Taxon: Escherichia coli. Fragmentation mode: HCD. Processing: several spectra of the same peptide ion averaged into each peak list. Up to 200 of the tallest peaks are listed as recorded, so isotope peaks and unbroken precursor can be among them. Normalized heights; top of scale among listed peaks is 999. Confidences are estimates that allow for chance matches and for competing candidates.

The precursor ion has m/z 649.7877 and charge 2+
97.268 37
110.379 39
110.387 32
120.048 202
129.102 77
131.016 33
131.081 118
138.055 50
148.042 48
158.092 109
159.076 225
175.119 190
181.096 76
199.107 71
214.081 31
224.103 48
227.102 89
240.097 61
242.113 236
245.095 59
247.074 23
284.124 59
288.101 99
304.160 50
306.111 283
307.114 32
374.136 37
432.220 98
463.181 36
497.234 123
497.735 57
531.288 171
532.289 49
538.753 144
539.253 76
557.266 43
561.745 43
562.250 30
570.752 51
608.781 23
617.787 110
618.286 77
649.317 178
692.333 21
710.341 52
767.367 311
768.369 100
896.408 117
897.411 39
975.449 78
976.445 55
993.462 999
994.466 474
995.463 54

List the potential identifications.
SAM[+15.9949]PEGY[+15.9949]VQER (prob. 99%)

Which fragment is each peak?
131.081 -> a2, 158.092 -> y1-NH3, 159.076 -> b2, 175.119 -> y1, 199.107 -> internal PE-CO, 227.102 -> internal PE, 242.113 -> b3-CH4SO, 245.095 -> internal M[+15.9949]P, 284.124 -> internal PEG, 288.101 -> b3-H2O, 304.160 -> y2, 306.111 -> b3, 307.114 -> b3 isotope, 374.136 -> internal M[+15.9949]PE, 432.220 -> y3, 463.181 -> internal PEGY[+15.9949], 497.234 -> y8²⁺, 497.735 -> y8²⁺ isotope, 531.288 -> y4, 532.289 -> y4 isotope, 538.753 -> y9-CH4SO²⁺, 539.253 -> y9-CH4SO²⁺ isotope, 561.745 -> y9-H2O²⁺, 562.250 -> internal PEGY[+15.9949]V, 570.752 -> y9²⁺, 617.787 -> parent-CH4SO²⁺, 618.286 -> parent-CH4SO²⁺ isotope, 692.333 -> y5-H2O, 710.341 -> y5, 767.367 -> y6, 768.369 -> y6 isotope, 896.408 -> y7, 897.411 -> y7 isotope, 975.449 -> y8-H2O, 976.445 -> y8-H2O isotope, 993.462 -> y8, 994.466 -> y8 isotope, 995.463 -> y8 2nd isotope